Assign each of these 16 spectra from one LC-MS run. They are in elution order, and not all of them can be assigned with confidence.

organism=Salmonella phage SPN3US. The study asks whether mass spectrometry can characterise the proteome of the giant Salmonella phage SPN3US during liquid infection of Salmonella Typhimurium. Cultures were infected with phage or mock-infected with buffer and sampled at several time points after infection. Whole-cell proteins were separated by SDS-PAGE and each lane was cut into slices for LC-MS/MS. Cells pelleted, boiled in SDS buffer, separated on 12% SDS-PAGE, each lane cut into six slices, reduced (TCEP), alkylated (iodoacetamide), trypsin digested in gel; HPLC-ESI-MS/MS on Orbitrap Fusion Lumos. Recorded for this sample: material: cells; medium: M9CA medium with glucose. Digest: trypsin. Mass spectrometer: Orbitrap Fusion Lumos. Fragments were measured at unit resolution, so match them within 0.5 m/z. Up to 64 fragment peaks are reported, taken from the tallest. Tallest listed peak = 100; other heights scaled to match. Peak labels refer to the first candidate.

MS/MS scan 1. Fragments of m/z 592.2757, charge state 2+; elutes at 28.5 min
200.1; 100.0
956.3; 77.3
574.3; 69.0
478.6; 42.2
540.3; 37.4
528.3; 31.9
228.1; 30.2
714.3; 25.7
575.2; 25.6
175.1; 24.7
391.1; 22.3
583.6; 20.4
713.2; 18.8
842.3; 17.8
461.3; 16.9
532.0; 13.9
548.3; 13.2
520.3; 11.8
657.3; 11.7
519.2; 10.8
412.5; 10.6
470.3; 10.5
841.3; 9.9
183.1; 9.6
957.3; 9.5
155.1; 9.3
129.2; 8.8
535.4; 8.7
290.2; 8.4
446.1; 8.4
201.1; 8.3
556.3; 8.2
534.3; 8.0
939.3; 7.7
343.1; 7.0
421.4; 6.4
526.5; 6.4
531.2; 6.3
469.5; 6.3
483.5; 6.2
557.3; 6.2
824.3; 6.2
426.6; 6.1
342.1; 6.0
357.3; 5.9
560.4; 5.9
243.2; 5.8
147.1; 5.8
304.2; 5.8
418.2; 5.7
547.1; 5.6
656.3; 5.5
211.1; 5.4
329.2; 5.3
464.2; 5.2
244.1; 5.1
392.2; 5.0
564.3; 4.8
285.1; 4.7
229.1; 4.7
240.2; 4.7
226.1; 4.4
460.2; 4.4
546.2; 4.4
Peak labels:
mz,ion
175.1,y1
304.2,y2
391.1,y3
520.3,y4
657.3,y5
329.2,y5^2+
714.3,y6
842.3,y7
956.3,y8
478.6,y8^2+
535.4,y9^2+
228.1,b2
342.1,b3
470.3,b4
824.3,y7-H2O
211.1,b2-NH3
200.1,a2
583.6,p-H2O^2+
392.2,y3 isotope
957.3,y8 isotope
Top candidate: NINQGHQ(+0.98)SER - low; NINQ(+0.98)GHQSER - very low; NIN(+0.98)QGHQSER - very low

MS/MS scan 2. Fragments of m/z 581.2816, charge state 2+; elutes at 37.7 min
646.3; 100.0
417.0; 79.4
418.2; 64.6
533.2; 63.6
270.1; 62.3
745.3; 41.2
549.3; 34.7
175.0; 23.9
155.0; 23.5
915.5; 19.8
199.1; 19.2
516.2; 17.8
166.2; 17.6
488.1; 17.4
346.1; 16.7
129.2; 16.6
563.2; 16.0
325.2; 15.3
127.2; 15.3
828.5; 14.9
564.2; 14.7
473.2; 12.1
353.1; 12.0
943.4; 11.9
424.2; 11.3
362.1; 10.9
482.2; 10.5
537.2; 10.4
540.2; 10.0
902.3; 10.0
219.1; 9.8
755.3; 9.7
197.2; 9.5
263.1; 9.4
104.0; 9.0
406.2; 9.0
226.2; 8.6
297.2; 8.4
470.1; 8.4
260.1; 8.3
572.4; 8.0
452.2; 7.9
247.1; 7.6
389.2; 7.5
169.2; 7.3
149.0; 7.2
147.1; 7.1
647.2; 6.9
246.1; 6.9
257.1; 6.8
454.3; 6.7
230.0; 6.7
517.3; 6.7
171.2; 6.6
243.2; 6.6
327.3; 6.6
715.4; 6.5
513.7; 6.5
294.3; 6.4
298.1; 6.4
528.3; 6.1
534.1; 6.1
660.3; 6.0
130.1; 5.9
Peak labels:
mz,ion
175.0,y1
533.2,y5
646.3,y6
745.3,y7
155.0,b2
270.1,b3
417.0,b4
257.1,y2-NH3
389.2,a4
516.2,b5 or y5-NH3
534.1,y5 isotope
647.2,y6 isotope
Top candidate: (+26.02)-AGDM(+15.99)VIDGSVR - high

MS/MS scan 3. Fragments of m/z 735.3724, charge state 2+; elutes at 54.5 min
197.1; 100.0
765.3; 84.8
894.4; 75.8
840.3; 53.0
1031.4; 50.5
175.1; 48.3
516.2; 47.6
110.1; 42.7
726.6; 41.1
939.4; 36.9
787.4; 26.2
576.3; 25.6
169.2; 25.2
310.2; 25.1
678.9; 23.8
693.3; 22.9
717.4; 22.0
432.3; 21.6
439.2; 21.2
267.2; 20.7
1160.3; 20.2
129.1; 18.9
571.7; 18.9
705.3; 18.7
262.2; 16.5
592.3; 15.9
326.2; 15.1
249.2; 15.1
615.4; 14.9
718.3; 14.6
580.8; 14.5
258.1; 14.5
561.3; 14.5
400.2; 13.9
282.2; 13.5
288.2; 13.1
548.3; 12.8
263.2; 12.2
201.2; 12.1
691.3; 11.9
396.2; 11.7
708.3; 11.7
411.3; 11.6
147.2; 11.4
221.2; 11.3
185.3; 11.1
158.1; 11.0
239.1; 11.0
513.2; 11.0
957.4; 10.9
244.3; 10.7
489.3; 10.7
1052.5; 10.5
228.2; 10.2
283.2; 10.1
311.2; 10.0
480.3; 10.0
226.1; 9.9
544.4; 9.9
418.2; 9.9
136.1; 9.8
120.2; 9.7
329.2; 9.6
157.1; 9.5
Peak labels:
mz,ion
175.1,y1
432.3,y4
561.3,y5
708.3,y6
765.3,y7
894.4,y8
1031.4,y9
516.2,y9^2+
580.8,y10^2+
197.1,b2
310.2,b3
439.2,b4
576.3,b5
705.3,b6
157.1,y1-H2O
691.3,y6-NH3
282.2,a3
411.3,a4
548.3,a5
726.6,p-H2O^2+
110.1,immonium H
120.2,immonium F
Top candidate: (+26.02)-LGIEHEGFESAVR - moderate

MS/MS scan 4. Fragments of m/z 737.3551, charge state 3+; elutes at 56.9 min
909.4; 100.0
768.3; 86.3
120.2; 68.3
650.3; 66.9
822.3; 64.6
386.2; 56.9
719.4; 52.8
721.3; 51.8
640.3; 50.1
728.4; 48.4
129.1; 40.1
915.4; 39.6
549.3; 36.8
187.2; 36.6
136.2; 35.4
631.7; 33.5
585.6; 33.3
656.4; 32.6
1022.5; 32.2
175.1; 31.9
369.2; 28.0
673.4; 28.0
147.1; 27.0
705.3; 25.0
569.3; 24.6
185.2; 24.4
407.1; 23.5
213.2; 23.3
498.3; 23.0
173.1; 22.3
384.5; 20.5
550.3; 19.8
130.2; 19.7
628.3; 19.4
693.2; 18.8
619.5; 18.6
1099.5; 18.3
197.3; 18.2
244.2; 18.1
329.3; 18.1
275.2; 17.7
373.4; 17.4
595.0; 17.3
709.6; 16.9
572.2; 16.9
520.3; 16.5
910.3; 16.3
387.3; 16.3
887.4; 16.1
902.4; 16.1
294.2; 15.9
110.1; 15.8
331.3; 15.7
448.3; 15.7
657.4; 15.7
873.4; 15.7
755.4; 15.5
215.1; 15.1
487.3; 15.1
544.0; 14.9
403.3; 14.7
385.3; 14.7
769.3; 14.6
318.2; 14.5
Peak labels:
mz,ion
175.1,y1
386.2,y3
549.3,y4
275.2,y4^2+
650.3,y5
721.3,y6
822.3,y7
909.4,y8
1022.5,y9
705.3,y19^3+
498.3,b4
569.3,b5
640.3,b6
768.3,b7
915.4,b8
595.0,b11^2+
369.2,y3-NH3
887.4,a8
120.2,immonium F
136.2,immonium Y
387.3,y3 isotope
769.3,b7 isotope
910.3,y8 isotope
Top candidate: PREDAAQFN(+0.98)GTLSTATYPNR - high

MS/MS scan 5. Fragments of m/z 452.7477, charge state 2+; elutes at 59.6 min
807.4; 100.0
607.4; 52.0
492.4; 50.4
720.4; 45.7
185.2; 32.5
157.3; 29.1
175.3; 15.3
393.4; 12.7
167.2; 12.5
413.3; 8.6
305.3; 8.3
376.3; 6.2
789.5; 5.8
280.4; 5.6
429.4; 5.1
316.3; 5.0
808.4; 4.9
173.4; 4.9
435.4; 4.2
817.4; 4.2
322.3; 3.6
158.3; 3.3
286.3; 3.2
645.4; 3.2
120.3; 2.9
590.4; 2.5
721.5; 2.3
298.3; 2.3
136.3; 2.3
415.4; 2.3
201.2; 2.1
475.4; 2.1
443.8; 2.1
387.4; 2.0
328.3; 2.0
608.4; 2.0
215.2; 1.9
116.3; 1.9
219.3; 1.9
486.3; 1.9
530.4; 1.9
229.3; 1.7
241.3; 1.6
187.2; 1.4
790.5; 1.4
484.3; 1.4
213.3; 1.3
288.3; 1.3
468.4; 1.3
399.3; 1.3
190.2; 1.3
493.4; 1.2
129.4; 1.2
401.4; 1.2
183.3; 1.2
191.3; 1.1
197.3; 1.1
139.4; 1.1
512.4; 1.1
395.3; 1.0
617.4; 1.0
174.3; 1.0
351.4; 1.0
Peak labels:
mz,ion
175.3,y1
322.3,y2
393.4,y3
492.4,y4
607.4,y5
720.4,y6
807.4,y7
185.2,b2
298.3,b3
413.3,b4
305.3,y2-NH3
376.3,y3-NH3
475.4,y4-NH3
590.4,y5-NH3
789.5,y7-H2O
167.2,b2-H2O
280.4,b3-H2O
157.3,a2 or y1-H2O
443.8,p-H2O^2+
120.3,immonium F
493.4,y4 isotope
608.4,y5 isotope
721.5,y6 isotope
790.5,y7-H2O isotope
808.4,y7 isotope
Top candidate: PSIDVAFR - very high

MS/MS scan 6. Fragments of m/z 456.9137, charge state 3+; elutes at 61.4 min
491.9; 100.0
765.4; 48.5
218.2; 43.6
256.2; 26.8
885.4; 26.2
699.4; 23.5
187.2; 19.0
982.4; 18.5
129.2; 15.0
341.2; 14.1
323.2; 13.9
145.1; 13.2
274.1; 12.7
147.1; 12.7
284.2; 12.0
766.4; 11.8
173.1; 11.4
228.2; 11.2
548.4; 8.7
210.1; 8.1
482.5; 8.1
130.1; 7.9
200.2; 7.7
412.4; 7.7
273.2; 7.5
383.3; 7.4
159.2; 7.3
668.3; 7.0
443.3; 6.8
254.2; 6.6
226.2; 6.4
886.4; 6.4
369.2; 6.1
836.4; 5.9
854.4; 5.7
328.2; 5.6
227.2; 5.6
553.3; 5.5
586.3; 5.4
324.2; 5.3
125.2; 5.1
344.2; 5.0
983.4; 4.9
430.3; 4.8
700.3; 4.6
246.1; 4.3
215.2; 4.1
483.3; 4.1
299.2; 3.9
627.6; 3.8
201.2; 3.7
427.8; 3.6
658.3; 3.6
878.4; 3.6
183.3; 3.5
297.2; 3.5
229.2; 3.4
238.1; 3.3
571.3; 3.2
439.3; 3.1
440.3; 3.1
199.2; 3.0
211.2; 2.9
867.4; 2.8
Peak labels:
mz,ion
147.1,y1
218.2,y2
430.3,y4
586.3,y5
699.4,y6
885.4,y7
443.3,y7^2+
982.4,y8
491.9,y8^2+
548.4,y9^2+
627.6,y11^2+
173.1,b2
274.1,b3
129.2,y1-H2O
200.2,y2-H2O
256.2,b3-H2O
369.2,b4-H2O
765.4,b7-H2O
145.1,a2
246.1,a3
228.2,y6-H2O^3+ or y6-NH3^3+
159.2,immonium W
700.3,y6 isotope
766.4,b7-H2O isotope
886.4,y7 isotope
983.4,y8 isotope
Top candidate: N(+0.98)GTLPWLRPDAK - high

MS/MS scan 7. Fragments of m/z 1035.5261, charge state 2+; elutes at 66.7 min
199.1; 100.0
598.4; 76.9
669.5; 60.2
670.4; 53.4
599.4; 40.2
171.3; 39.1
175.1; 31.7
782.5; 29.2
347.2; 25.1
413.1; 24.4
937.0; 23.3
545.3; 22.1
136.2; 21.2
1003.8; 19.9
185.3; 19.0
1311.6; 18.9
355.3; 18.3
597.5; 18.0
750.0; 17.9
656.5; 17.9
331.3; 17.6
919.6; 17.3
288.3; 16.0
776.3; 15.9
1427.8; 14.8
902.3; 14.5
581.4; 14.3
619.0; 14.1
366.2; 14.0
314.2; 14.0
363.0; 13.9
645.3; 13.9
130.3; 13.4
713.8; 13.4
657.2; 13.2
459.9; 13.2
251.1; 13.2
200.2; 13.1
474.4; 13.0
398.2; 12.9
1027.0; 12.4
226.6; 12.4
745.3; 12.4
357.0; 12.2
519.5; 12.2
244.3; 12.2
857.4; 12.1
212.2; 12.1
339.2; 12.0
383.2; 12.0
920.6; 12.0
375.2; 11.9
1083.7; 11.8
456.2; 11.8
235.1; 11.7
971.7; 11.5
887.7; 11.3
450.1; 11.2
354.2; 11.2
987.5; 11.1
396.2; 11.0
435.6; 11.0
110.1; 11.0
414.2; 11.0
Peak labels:
mz,ion
175.1,y1
288.3,y2
598.4,y5
669.5,y6
782.5,y7
919.6,y8
1311.6,y12
656.5,y12^2+
713.8,y13^2+
199.1,b2
413.1,b4
581.4,y5-NH3
171.3,a2
545.3,a5
110.1,immonium H
136.2,immonium Y
599.4,y5 isotope
920.6,y8 isotope
Top candidate: VVVDC(+57.02)AN(+0.98)GATYHIAPNVLR - high

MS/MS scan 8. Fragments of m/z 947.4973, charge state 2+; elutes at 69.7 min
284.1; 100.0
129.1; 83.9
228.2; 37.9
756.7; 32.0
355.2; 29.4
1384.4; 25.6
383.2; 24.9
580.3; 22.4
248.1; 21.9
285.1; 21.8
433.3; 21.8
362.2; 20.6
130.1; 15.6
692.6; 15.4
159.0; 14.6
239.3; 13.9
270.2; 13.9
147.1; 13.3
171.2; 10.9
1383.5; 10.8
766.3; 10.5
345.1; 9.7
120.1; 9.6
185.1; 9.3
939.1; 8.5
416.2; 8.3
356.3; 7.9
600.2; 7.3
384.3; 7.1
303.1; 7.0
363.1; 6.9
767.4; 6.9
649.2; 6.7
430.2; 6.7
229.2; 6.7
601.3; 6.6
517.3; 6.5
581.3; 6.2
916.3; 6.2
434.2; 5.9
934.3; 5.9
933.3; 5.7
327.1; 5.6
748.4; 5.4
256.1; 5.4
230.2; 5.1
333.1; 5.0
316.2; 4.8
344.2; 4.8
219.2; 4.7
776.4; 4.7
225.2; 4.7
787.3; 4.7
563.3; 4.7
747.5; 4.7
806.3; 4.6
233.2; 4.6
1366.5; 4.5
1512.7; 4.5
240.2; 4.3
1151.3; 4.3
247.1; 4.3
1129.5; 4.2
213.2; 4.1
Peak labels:
mz,ion
147.1,y1
248.1,y2
362.2,y3
433.3,y4
580.3,y5
766.3,y6
1383.5,y11
692.6,y11^2+
756.7,y12^2+
171.2,b2
284.1,b3
383.2,b4
129.1,y1-H2O
344.2,y3-H2O
345.1,y3-NH3
416.2,y4-NH3
563.3,y5-NH3
748.4,y6-H2O
1366.5,y11-NH3
747.5,y12-H2O^2+
256.1,a3
355.2,a4
120.1,immonium F
159.0,immonium W
363.1,y3 isotope
384.3,b4 isotope
434.2,y4 isotope
581.3,y5 isotope
Top candidate: LGIVKPW(+31.99)NSTWFANTK - moderate; LGIVKPWNSTW(+31.99)FANTK - very low

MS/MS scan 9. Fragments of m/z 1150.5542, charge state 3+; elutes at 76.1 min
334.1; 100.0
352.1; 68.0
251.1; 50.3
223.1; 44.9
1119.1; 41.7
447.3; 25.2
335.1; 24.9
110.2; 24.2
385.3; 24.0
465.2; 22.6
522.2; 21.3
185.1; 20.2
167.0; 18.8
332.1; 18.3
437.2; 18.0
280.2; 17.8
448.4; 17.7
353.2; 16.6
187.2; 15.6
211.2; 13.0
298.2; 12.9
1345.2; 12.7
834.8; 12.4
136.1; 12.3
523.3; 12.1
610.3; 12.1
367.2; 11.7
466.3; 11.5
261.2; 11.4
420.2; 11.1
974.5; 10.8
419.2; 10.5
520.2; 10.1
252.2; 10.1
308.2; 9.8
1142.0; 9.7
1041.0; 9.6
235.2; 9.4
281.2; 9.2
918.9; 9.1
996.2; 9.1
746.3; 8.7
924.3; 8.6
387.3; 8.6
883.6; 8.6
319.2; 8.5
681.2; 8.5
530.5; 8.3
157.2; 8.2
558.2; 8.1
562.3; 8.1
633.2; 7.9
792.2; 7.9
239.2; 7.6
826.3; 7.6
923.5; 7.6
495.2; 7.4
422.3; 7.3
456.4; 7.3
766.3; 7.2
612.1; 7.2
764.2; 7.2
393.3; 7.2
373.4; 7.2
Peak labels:
mz,ion
385.3,y3
522.2,y4
764.2,y6
456.4,y7^2+
766.3,y12^2+
883.6,y14^2+
251.1,b2
352.1,b3
465.2,b4
562.3,b5
367.2,y3-H2O
746.3,y6-H2O
334.1,b3-H2O
223.1,a2
437.2,a4
110.2,immonium H
136.1,immonium Y
353.2,b3 isotope
Top candidate: SYTLPSLPYAYDALEPHFDKQ(+0.98)TM(+15.99)EIHHTK - low; SYTLPSLPYAYDALEPHFDKQTM(+15.99)EIHHTK as its M+1 isotope - low

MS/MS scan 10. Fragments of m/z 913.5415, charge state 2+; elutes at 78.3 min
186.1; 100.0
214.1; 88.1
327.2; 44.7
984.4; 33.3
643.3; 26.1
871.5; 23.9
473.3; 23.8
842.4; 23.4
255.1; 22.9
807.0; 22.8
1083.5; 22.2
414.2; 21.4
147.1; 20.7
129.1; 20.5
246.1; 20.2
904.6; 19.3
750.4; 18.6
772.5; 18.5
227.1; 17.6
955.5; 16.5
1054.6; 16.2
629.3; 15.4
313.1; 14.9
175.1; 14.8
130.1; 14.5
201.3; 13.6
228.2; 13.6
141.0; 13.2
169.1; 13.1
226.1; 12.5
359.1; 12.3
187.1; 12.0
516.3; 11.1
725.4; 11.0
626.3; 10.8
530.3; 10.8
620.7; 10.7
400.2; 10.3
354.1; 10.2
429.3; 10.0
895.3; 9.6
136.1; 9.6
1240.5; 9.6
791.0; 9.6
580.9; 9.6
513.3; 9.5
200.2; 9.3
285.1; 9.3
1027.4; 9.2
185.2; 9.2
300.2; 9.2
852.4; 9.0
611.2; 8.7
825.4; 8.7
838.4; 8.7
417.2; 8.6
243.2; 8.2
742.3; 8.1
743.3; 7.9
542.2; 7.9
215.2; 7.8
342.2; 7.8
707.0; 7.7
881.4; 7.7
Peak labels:
mz,ion
147.1,y1
246.1,y2
359.1,y3
473.3,y4
643.3,y6
772.5,y7
871.5,y8
984.4,y9
1083.5,y10
542.2,y10^2+
707.0,y13^2+
750.4,y14^2+
807.0,y15^2+
214.1,b2
327.2,b3
414.2,b4
743.3,b7
842.4,b8
955.5,b9
1054.6,b10
1240.5,b12
129.1,y1-H2O
342.2,y3-NH3
725.4,b7-H2O
825.4,b8-NH3
186.1,a2
530.3,a6
904.6,p-H2O^2+
Top candidate: NVLSSGK(+57.02)VIVEGINLVK - moderate

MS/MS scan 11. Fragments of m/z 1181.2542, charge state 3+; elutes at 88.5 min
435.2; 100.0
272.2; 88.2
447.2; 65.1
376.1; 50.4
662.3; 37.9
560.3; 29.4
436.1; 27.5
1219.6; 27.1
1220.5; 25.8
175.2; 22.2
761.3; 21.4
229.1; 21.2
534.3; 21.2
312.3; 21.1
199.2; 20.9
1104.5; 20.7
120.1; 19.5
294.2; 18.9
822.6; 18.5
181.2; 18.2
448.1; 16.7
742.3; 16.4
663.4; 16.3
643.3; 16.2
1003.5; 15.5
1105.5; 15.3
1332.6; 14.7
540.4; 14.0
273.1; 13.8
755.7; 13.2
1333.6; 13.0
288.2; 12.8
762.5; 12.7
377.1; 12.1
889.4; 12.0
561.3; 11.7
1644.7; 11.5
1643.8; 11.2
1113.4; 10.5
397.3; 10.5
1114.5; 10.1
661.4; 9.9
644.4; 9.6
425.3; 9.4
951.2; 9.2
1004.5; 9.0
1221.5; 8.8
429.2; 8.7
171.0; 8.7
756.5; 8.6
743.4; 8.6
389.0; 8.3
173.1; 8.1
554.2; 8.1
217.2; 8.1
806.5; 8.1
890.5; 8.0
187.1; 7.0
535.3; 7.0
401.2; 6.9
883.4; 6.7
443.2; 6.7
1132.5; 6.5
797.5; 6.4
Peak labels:
mz,ion
175.2,y1
272.2,y2
435.2,y3
534.3,y4
662.3,y5
761.3,y6
1003.5,y8
1104.5,y9
1219.6,y10
1332.6,y11
1643.8,y14
822.6,y14^2+
229.1,b2
376.1,b3
447.2,b4
560.3,b5
661.4,b6
1113.4,b10
806.5,b15^2+
429.2,b4-H2O
643.3,b6-H2O
742.3,b7-H2O
797.5,b15-H2O^2+
889.4,y7 or b8
120.1,immonium F
377.1,b3 isotope
436.1,y3 isotope
448.1,b4 isotope
535.3,y4 isotope
561.3,b5 isotope
663.4,y5 isotope
1004.5,y8 isotope
1220.5,y10 isotope
1333.6,y11 isotope
1644.7,y14 isotope
Top candidate: (+42.01)-ADFAITVEHSPSNVTDATPTLLDTNQVQVYPR - high

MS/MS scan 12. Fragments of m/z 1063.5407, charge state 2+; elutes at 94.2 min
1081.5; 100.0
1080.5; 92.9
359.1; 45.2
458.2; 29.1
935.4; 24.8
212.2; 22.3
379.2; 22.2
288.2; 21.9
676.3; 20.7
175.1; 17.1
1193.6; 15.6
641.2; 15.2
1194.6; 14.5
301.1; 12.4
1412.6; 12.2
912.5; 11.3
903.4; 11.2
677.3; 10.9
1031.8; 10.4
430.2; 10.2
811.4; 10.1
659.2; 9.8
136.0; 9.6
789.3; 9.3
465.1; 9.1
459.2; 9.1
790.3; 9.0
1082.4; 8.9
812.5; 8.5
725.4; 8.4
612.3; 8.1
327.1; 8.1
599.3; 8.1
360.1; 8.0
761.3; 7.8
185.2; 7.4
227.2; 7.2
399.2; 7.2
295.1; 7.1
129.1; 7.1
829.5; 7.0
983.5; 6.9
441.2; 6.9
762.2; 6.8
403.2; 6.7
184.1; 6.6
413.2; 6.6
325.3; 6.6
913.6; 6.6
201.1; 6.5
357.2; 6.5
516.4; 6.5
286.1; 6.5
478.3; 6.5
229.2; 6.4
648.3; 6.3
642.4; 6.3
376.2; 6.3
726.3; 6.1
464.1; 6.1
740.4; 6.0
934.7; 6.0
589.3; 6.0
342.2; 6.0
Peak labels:
mz,ion
175.1,y1
379.2,y3
478.3,y4
641.2,y5
811.4,y7
912.5,y8
983.5,y9
1080.5,y10
1193.6,y11
829.5,y14^2+
599.3,b6-NH3
327.1,a4
441.2,a5
136.0,immonium Y
642.4,y5 isotope
913.6,y8 isotope
1194.6,y11 isotope
Top candidate: SGIPNM(+15.99)VW(+31.99)LPATGIYVGFR - high

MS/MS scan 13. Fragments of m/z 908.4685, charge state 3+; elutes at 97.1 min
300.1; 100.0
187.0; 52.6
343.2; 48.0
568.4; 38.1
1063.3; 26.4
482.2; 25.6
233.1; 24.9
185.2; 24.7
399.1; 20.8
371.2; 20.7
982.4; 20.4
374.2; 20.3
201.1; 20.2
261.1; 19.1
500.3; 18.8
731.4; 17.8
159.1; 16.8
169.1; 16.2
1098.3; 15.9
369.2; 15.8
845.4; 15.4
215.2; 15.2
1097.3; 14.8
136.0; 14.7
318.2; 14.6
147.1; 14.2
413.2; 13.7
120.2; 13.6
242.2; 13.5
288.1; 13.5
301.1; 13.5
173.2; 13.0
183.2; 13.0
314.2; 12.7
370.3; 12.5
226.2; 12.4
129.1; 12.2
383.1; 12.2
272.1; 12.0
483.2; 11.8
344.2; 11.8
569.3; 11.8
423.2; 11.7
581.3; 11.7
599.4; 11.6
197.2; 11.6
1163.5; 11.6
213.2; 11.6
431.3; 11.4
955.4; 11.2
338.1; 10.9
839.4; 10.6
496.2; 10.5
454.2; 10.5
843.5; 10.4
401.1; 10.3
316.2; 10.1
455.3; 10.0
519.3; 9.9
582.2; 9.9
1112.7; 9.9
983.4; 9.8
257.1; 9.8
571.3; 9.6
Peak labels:
mz,ion
147.1,y1
343.2,y3
568.4,y5
731.4,y6
845.4,y7
423.2,y7^2+
982.4,y8
1097.3,y9
1063.3,y18^2+
1112.7,y19^2+
1163.5,y20^2+
187.0,b2
300.1,b3
399.1,b4
500.3,b5
599.4,b6
454.2,y4-NH3
482.2,b5-H2O
581.3,b6-H2O
159.1,a2
272.1,a3
571.3,a6
136.0,immonium Y
569.3,y5 isotope
983.4,y8 isotope
Top candidate: GELVTVSETLQQILDN(+0.98)HNYPQPVK - moderate; GELVTVSETLQ(+0.98)QILDNHNYPQPVK - very low; GELVTVSETLQQ(+0.98)ILDNHNYPQPVK - very low; GELVTVSETLQQILDNHN(+0.98)YPQPVK - very low

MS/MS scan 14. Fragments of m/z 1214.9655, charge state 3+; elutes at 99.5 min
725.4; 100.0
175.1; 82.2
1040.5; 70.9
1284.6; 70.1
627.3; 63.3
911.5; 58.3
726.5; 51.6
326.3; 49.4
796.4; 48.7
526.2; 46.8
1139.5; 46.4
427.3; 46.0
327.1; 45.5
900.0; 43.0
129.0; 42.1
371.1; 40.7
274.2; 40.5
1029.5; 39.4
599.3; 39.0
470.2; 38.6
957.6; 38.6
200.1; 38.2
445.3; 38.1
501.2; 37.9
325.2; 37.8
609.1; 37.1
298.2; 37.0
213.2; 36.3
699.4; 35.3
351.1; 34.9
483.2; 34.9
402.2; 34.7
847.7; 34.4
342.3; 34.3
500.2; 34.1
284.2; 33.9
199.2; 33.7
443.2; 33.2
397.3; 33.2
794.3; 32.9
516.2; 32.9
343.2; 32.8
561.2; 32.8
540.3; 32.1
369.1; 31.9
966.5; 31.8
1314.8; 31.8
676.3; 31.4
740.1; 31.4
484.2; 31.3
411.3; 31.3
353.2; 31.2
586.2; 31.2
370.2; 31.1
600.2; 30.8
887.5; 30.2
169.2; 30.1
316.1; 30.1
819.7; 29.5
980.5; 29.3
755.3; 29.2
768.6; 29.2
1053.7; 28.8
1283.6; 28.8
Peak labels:
mz,ion
175.1,y1
274.2,y2
402.2,y3
725.4,y6
911.5,y8
1040.5,y9
1139.5,y10
627.3,b5
1029.5,b9
599.3,b11^2+
129.0,a1
726.5,y6 isotope
Top candidate: RFPLISADEPALYESQIEQDTVVEGEPILQVR as its M+1 isotope - high

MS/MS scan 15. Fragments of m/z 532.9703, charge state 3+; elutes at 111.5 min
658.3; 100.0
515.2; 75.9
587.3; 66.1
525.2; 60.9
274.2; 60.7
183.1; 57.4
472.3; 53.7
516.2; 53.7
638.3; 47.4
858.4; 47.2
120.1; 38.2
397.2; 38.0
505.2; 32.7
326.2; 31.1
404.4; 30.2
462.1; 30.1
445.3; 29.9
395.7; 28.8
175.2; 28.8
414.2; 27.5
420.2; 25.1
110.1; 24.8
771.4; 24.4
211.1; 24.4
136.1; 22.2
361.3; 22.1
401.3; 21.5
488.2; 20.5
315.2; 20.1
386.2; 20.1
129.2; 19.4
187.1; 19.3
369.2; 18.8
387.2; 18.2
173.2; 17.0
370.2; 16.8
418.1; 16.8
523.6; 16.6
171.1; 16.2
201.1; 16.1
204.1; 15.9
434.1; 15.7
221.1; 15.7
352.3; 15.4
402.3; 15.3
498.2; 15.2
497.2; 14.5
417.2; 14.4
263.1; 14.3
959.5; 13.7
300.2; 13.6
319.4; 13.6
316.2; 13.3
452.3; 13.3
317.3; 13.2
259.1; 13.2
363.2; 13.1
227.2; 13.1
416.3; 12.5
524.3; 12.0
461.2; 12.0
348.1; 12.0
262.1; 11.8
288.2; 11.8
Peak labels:
mz,ion
175.2,y1
288.2,y2
401.3,y3
201.1,y3^2+
472.3,y4
587.3,y5
658.3,y6
771.4,y7
386.2,y7^2+
858.4,y8
959.5,y9
211.1,b2
326.2,b3
397.2,b4
525.2,b5
638.3,b6
414.2,b8^2+
361.3,b7-H2O^2+
461.2,b9-H2O^2+
183.1,a2
Top candidate: (+26.02)-ALDAQLTSLADALLR - high

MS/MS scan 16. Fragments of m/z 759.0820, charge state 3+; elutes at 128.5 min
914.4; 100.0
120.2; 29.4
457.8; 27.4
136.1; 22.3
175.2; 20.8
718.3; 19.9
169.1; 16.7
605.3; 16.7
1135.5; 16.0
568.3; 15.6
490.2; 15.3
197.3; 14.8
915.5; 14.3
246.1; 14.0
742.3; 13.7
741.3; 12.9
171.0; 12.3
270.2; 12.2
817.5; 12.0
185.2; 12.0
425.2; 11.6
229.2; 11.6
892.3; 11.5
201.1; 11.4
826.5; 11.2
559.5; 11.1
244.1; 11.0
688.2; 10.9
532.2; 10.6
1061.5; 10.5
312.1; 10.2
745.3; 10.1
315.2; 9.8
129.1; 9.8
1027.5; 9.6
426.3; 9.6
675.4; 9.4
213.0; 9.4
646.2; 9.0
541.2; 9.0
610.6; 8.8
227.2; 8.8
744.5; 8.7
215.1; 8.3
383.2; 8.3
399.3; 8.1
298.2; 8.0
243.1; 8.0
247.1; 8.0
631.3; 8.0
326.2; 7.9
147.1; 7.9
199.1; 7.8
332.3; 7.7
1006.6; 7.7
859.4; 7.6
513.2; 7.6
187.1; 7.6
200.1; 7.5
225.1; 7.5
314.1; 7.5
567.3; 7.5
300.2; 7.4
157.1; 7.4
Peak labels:
mz,ion
175.2,y1
490.2,y4
605.3,y5
718.3,y6
817.5,y7
914.4,y8
457.8,y8^2+
1027.5,y9
332.3,b3
646.2,b5
892.3,b7
1006.6,b8
1135.5,b9
568.3,b9^2+
157.1,y1-H2O
201.1,b2-H2O
314.1,b3-H2O
559.5,b9-H2O^2+
915.5,y8 isotope
Top candidate: FALEK(+57.02)FVNELLPVIDSLDR - moderate